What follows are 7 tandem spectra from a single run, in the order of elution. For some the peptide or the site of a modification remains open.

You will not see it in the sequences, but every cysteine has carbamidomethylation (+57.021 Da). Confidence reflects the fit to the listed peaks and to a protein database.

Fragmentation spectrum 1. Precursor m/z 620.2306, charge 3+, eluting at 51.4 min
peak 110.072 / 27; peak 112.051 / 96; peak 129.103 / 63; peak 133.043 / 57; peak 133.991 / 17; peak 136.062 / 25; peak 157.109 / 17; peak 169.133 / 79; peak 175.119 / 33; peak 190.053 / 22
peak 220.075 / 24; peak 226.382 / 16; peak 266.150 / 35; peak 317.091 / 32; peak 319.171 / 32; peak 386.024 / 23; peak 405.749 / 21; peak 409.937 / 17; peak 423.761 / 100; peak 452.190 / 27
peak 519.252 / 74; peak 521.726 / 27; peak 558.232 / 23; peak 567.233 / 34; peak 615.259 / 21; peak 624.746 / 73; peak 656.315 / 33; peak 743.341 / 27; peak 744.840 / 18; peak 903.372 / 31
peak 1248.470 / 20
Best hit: CSS(+79.97)PVDTECSHAEGSR (fair); or CS(+79.97)SPVDTECSHAEGSR (speculative)
Protein's organism: Homo sapiens
Interpreted peaks (first sequence): 175.119 is y1, 319.171 is y3, 519.252 is y5, 656.315 is y6, 743.341 is y7, 903.372 is y8, 452.190 is y8^2, 567.233 is y10^2, 624.746 is y11^2, 157.109 is y1-H2O, 558.232 is y10-H2O^2, 317.091 is b3-H3PO4, 133.043 is a1, 220.075 is a2, 110.072 is immonium H

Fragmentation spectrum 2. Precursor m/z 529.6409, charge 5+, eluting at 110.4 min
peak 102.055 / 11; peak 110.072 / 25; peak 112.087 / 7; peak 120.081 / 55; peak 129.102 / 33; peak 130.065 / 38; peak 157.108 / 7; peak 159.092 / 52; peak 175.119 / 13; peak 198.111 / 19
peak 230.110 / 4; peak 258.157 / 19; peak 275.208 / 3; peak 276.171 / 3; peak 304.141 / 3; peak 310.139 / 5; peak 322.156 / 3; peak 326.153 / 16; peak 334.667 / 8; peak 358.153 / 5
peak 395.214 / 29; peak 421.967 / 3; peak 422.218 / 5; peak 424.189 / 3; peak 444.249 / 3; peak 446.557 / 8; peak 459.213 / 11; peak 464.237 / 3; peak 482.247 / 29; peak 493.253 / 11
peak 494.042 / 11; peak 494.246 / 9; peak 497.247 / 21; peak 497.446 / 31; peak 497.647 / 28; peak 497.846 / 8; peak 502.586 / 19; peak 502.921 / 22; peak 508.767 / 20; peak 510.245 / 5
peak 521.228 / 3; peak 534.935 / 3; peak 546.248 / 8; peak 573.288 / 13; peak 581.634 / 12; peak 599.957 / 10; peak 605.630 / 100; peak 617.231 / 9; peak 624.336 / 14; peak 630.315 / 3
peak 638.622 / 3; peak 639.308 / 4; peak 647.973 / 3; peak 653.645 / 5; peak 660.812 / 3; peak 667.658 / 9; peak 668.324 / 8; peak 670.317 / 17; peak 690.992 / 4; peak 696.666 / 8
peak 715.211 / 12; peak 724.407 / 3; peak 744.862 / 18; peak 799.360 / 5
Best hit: RTLDS(+79.97)DEERPRPAPPDWSHM(+15.99)R (fair); or RT(+79.97)LDSDEERPRPAPPDWSHM(+15.99)R (speculative)
Protein's organism: Homo sapiens
Interpreted peaks (first sequence): 175.119 is y1, 322.156 is y2, 459.213 is y3, 230.110 is y3^2, 546.248 is y4, 521.228 is y8^2, 258.157 is b2, 599.957 is b15^3, 157.108 is y1-H2O, 395.214 is y3-CH4SO, 198.111 is y3-CH4SO^2, 482.247 is y4-CH4SO, 668.324 is y5-CH4SO, 358.153 is y5-NH3^2, 670.317 is b6-H3PO4, 799.360 is b7-H3PO4, 102.055 is immonium E, 110.072 is immonium H, 112.087 is immonium R-NH3, 159.092 is immonium W

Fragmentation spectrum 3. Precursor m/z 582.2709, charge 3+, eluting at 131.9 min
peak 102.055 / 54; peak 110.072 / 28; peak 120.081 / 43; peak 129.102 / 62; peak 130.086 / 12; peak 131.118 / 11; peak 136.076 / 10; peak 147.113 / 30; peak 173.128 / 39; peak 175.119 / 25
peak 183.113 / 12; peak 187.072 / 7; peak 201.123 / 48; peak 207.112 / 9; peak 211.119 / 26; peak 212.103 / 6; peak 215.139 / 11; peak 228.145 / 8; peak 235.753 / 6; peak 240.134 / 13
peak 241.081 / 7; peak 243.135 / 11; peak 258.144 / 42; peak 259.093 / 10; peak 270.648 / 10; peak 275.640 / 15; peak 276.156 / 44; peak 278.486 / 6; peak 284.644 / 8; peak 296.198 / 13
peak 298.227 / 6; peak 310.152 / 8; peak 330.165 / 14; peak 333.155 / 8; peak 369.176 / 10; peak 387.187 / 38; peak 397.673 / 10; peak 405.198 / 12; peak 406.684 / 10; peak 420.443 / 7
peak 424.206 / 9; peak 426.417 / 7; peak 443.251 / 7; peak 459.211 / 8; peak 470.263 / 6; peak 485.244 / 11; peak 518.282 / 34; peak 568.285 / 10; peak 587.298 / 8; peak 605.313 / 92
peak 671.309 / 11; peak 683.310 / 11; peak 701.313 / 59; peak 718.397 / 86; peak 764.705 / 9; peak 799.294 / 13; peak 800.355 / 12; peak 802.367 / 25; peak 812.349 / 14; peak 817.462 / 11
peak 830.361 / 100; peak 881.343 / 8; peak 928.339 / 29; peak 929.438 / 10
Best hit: ARTSS(+79.97)TDEVLSLEEK (speculative); or ARTS(+79.97)STDEVLSLEEK (speculative); or ART(+79.97)SSTDEVLSLEEK (speculative); or ARTSST(+79.97)DEVLSLEEK (speculative)
Protein's organism: Homo sapiens
Interpreted peaks (first sequence): 147.113 is y1, 276.156 is y2, 405.198 is y3, 518.282 is y4, 605.313 is y5, 718.397 is y6, 817.462 is y7, 228.145 is b2, 799.294 is b7, 928.339 is b8, 129.102 is y1-H2O, 130.086 is y1-NH3, 258.144 is y2-H2O, 387.187 is y3-H2O, 587.298 is y5-H2O, 211.119 is b2-NH3, 485.244 is b5-H3PO4, 830.361 is b8-H3PO4, 929.438 is b9-H3PO4, 173.128 is int LS-CO, 183.113 is int LS-H2O, 201.123 is int LS, 215.139 is int LE-CO, 241.081 is int EE-H2O, 243.135 is int LE, 259.093 is int EE, 330.165 is int SLE, 443.251 is int LSLE, 459.211 is int SLEE, 102.055 is immonium E

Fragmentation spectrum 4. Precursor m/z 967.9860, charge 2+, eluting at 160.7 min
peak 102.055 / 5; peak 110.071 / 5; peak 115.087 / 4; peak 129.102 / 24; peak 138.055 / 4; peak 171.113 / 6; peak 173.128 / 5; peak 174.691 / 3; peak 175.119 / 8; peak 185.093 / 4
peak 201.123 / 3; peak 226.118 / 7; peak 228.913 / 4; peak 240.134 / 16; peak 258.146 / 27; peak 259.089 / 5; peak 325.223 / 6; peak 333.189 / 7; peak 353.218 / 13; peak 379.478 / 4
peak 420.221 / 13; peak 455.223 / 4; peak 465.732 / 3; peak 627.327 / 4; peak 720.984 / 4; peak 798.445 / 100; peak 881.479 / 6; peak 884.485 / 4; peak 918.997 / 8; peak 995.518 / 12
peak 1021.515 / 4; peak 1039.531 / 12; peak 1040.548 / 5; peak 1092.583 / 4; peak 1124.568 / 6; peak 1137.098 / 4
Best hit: GLSLVDKENT(+79.97)PPALSGTR (firm)
Precursor error: +3.3 ppm; Share of listed intensity explained: 70%; Protein's organism: Homo sapiens; Order not shown by the fragments: G1-L2, L4-T10, P11-L14, G16-T17
Interpreted peaks: 175.119 is y1, 333.189 is y3, 420.221 is y4, 798.445 is y8, 171.113 is b2, 258.146 is b3, 881.479 is y9-H3PO4, 995.518 is y10-H3PO4, 1124.568 is y11-H3PO4, 240.134 is b3-H2O, 353.218 is b4-H2O, 1039.531 is b10-H3PO4, 918.997 is precursor-H3PO4^2, 173.128 is int LS-CO, 201.123 is int LS, 102.055 is immonium E

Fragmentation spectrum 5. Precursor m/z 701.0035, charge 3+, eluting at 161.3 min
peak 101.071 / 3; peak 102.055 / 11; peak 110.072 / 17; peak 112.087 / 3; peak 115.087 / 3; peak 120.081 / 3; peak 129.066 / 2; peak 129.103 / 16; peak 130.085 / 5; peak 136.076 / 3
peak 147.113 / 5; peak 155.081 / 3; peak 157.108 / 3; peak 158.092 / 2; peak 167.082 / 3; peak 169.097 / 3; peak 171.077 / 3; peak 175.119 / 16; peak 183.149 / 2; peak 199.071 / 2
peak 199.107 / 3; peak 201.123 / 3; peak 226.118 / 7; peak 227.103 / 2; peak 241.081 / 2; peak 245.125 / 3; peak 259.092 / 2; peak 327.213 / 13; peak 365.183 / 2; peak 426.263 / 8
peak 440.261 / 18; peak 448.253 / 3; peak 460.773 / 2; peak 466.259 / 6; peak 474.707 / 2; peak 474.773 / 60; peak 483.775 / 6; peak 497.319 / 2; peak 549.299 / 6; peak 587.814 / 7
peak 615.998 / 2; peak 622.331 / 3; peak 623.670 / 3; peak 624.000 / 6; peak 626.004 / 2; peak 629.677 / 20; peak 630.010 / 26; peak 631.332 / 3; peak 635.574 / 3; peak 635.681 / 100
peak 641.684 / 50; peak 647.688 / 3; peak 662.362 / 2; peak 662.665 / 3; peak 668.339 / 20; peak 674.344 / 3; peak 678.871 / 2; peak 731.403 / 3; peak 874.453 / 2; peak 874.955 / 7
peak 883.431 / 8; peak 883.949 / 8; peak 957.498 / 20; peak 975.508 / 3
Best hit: RLGGLRPES(+79.97)PES(+79.97)LTSVSR (fair); or RLGGLRPES(+79.97)PESLT(+79.97)SVSR (speculative)
Protein's organism: Homo sapiens
Interpreted peaks (first sequence): 175.119 is y1, 448.253 is y4, 549.299 is y5, 327.213 is b3, 497.319 is b5, 440.261 is b8^2, 157.108 is y1-H2O, 158.092 is y1-NH3, 245.125 is y2-NH3, 731.403 is y7-H3PO4, 957.498 is y9-H3PO4, 474.773 is b9-H3PO4^2, 587.814 is b11-H3PO4^2, 668.339 is precursor-H3PO4^3, 102.055 is immonium E, 112.087 is immonium R-NH3

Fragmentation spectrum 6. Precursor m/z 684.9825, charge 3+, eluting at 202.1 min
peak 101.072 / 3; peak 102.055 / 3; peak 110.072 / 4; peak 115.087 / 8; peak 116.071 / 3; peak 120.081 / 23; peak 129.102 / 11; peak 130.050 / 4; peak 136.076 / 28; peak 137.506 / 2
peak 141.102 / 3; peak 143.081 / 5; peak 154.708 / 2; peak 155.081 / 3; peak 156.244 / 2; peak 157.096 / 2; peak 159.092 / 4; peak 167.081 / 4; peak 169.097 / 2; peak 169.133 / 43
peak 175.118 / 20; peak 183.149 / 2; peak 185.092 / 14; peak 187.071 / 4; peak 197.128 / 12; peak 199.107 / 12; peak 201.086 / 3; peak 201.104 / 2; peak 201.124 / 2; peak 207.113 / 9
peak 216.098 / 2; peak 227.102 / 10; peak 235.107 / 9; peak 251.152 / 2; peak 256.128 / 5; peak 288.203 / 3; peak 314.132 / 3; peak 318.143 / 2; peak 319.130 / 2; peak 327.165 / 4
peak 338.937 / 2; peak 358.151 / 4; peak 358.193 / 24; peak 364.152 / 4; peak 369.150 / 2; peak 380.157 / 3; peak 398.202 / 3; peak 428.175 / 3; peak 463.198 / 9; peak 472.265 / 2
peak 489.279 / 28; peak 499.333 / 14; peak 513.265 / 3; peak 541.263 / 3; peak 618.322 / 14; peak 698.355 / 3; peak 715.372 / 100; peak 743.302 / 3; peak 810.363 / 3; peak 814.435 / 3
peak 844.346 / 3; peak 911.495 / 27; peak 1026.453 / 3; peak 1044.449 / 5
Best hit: YAEYSFTS(+79.97)LPVPESNLR (tentative); or YAEYS(+79.97)FTSLPVPESNLR (speculative); or YAEYSFT(+79.97)SLPVPESNLR (speculative)
Protein's organism: Homo sapiens
Interpreted peaks (first sequence): 175.118 is y1, 288.203 is y2, 489.279 is y4, 618.322 is y5, 715.372 is y6, 358.193 is y6^2, 814.435 is y7, 911.495 is y8, 235.107 is b2, 364.152 is b3, 698.355 is y6-NH3, 743.302 is b6-H2O, 844.346 is b7-H2O, 207.113 is a2, 169.133 is int PV-CO, 197.128 is int PV, 199.107 is int PE-CO, 201.086 is int AE, 227.102 is int PE, 314.132 is int PES, 428.175 is int PESN, 541.263 is int PESNL, 102.055 is immonium E, 120.081 is immonium F, 136.076 is immonium Y

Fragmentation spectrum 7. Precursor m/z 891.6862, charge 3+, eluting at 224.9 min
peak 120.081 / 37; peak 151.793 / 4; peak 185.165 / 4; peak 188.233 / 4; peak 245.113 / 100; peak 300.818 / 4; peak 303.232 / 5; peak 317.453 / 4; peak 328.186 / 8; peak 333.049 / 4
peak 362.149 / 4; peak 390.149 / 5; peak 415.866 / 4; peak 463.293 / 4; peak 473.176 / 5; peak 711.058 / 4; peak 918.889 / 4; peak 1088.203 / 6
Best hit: (-17.03)-QMFSDAGS(+79.97)GDDALDGDDDLVIDIPE (speculative); or (-17.03)-QMFS(+79.97)DAGSGDDALDGDDDLVIDIPE (speculative)
Interpreted peaks (first sequence): 245.113 is y2, 390.149 is b3, 362.149 is a3, 328.186 is int DLV, 120.081 is immonium F

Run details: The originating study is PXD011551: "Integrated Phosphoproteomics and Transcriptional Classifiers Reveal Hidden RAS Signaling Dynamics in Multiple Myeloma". The biological source of the sample is Homo sapiens. Sample details: health: multiple myeloma; strain: MM.1S; extract: phosphopeptide enrichment (Fe3+-IMAC). The peptides come from proteins digested with trypsin. Peptides were fragmented with HCD and the spectra were recorded on Q Exactive Plus.